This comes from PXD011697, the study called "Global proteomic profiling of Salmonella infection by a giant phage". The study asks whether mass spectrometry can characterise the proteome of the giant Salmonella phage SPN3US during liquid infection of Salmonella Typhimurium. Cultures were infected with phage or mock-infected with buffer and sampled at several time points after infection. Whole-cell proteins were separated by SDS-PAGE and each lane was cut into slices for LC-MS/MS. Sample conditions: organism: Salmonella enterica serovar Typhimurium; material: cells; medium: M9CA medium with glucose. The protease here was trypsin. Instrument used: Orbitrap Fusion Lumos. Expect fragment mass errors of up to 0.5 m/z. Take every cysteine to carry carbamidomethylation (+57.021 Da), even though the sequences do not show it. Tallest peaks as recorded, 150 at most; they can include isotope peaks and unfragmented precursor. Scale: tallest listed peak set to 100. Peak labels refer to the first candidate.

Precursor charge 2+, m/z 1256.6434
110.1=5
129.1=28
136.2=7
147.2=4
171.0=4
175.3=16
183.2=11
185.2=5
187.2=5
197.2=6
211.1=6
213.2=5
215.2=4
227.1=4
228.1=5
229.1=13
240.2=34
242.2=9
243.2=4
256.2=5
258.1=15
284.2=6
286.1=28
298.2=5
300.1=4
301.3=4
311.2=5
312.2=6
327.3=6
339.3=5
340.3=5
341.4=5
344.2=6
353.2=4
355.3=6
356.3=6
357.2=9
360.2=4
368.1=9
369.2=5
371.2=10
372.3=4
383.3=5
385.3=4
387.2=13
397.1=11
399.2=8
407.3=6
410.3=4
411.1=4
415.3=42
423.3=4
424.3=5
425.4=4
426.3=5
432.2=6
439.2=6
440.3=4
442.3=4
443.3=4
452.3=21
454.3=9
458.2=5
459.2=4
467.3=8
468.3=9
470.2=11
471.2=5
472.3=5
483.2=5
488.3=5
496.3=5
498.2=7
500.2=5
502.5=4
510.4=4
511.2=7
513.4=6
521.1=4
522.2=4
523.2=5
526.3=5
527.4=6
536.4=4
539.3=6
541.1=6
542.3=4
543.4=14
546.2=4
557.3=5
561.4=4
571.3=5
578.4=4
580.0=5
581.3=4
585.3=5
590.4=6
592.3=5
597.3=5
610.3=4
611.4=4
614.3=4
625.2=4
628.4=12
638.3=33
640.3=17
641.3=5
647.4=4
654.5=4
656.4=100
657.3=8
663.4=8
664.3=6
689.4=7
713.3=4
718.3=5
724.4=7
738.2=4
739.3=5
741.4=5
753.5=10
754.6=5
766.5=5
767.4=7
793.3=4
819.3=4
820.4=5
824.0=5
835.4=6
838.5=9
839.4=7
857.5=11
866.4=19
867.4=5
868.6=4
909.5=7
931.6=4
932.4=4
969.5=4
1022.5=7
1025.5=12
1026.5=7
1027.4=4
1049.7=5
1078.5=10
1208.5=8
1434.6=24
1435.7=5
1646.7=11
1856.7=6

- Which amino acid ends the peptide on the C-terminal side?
  Arginine, R.

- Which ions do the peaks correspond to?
  y1+	175.3
y5+	590.4
y6+	689.4
y8+	909.5
y9+	1022.5
y11+	1208.5
y13+	1434.6
y15+	1646.7
b3+	286.1
b4+	415.3
b5+	543.4
b6+	656.4
b7+	753.5
b8+	866.4
b10+	1078.5
y2-H2O+	256.2
y3-H2O+	327.3
y7-NH3+	835.4
b4-H2O+	397.1
b5-NH3+	526.3
b6-H2O+	638.3
a3+	258.1
a4+	387.2
a6+	628.4
a8+	838.5
imm(Y)	136.2
b6+ iso1	657.3
b7+ iso1	754.6
b8+ iso1	867.4
y13+ iso1	1435.7

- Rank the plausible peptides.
  ADVEKLPIPDPEGELGYVMNAVR [strong, 95%]

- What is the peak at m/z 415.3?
  m/z 415.3 is labelled b4+, which refers to the first 4 residues (ADVE), charge 1+.

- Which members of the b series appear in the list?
  b3, b4, b5, b6, b7, b8 and b10.

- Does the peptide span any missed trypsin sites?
  Cleavage did not occur after K5; the total is 1.

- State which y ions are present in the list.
  y1, y5, y6, y8, y9, y11, y13 and y15.